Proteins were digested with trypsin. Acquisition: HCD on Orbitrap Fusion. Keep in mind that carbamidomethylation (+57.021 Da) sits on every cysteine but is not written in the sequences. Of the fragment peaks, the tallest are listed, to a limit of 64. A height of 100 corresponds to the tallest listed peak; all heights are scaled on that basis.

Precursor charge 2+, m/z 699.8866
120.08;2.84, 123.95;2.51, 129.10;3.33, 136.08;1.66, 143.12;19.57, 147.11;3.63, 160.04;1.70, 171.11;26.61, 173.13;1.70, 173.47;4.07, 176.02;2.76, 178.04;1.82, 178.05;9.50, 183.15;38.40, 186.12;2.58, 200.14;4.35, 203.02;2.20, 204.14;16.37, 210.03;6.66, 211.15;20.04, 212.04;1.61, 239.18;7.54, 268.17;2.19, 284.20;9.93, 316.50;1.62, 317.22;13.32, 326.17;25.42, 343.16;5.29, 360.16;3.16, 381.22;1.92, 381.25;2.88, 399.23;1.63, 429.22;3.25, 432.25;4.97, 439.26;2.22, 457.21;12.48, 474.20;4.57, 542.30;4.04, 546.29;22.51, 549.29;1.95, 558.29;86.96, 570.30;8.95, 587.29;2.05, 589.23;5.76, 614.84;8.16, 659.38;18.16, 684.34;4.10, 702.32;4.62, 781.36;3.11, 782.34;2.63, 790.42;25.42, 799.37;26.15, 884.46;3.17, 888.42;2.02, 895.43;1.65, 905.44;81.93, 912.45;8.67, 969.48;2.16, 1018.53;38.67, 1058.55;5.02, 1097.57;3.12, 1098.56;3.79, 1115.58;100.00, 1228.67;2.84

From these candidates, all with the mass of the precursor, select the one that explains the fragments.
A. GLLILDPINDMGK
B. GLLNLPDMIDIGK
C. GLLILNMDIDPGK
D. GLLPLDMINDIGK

Candidate D: GLLPLDMINDIGK. The matched b and y ions number 8 for A, 10 for B, 8 for C and 16 for D.

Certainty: firm
Fragment annotation: 147.11: y1 | 204.14: y2 | 317.22: y3 | 432.25: y4 | 546.29: y5 | 659.38: y6 | 790.42: y7 | 905.44: y8 | 1018.53: y9 | 1115.58: y10 | 558.29: y10++ | 1228.67: y11 | 614.84: y11++ | 171.11: b2 | 284.20: b3 | 381.25: b4 | 129.10: y1-H2O | 186.12: y2-H2O | 888.42: y8-NH3 | 1097.57: y10-H2O | 1098.56: y10-NH3 | 549.29: y10-H2O++ | 143.12: a2 | 183.15: internal LP-CO | 211.15: internal LP | 326.17: internal PLD | 343.16: internal IND | 360.16: internal LDM | 439.26: internal LPLD | 457.21: internal PLDM | 474.20: internal DMIN | 570.30: internal PLDMI | 684.34: internal PLDMIN